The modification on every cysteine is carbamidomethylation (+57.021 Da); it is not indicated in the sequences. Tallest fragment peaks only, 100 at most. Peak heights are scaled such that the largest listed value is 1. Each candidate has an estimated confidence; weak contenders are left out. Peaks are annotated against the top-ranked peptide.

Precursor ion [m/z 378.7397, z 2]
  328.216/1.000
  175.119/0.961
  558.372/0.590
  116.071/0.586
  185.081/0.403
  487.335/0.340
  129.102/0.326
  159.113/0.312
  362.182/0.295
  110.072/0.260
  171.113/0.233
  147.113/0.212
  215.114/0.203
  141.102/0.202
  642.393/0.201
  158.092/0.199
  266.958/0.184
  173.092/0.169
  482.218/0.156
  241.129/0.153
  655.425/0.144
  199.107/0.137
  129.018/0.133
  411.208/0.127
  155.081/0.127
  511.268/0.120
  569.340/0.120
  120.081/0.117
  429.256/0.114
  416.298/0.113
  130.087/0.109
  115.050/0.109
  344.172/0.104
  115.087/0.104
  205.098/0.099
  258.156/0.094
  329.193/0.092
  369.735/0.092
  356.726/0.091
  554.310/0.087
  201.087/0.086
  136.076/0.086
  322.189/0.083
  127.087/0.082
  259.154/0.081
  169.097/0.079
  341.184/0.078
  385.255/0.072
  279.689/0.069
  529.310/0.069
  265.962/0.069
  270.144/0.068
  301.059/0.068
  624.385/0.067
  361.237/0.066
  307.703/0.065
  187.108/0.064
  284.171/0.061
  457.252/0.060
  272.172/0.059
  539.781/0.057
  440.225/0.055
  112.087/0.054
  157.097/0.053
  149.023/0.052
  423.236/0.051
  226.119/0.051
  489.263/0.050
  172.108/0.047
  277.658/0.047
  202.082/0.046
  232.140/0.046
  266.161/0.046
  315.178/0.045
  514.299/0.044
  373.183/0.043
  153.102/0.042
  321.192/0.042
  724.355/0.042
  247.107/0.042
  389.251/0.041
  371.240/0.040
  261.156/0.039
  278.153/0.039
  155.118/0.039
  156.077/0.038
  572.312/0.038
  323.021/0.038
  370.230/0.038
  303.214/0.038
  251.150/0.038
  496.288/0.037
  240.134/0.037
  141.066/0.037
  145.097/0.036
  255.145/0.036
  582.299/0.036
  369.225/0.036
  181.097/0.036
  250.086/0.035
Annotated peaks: y(1) +R at 175.12, y(2) +K at 303.21, y(3) +L at 416.30, y(4) +A at 487.34, y(5) +A at 558.37, y(5)^2 at 279.69, y(6) +P at 655.43, y(6)^2 at 328.22, b(2) +TP at 199.11, b(3) +A at 270.14, b(4) +A at 341.18, y(1)-NH3 at 158.09, b(2)-H2O at 181.10, a(2) at 171.11, precursor-H2O^2 at 369.74, precursor-NH3^2 at 370.23, PAA internal at 240.13, R-NH3 immonium at 112.09
Suggested sequence: TPAALKR (prob. 99%)
Calculated mass: 755.4654 Da; Error: -0.7 ppm; Protein: Nuclear protein export factor (A0A0F7SMZ2); Taxon: Phaffia rhodozyma; Neutral mass: 755.465 Da; Stretches of unproven order: none

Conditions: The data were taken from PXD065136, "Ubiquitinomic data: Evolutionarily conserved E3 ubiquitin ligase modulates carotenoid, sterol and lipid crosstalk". The sample originates from Phaffia rhodozyma. Proteolytic enzyme: trypsin. Fragmentation: HCD; instrument: Q Exactive HF-X.